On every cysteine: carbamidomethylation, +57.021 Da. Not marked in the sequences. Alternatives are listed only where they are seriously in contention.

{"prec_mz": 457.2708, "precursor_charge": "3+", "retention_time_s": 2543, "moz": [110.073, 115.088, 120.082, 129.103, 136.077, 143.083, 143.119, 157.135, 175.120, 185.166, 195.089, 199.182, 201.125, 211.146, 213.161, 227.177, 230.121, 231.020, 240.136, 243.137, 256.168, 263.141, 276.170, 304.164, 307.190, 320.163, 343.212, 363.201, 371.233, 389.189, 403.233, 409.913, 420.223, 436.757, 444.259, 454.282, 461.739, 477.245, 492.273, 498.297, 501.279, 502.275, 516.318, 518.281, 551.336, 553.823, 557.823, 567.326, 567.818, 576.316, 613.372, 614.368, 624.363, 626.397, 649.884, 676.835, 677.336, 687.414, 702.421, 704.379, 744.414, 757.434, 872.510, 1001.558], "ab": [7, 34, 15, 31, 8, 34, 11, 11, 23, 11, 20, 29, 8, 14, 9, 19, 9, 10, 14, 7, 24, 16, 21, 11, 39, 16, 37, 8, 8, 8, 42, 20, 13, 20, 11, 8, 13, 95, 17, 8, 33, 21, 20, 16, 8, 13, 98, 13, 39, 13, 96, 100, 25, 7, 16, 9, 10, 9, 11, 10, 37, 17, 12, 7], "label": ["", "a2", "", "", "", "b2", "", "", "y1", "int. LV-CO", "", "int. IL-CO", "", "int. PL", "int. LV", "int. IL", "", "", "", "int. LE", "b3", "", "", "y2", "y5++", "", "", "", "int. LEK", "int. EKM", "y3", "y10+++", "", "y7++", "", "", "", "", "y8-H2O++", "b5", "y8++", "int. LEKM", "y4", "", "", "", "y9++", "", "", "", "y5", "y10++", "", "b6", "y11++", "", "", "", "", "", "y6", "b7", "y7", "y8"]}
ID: AAILEKMPLVER
Estimated probability: 99%
Mods: none | Precursor mass error: +7.8 ppm | Matched intensity: 60% | Taxon: Homo sapiens | Neutral mass: 1368.791 Da

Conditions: The sample was taken from Homo sapiens. Protein cleavage by trypsin. The data were collected using HCD fragmentation.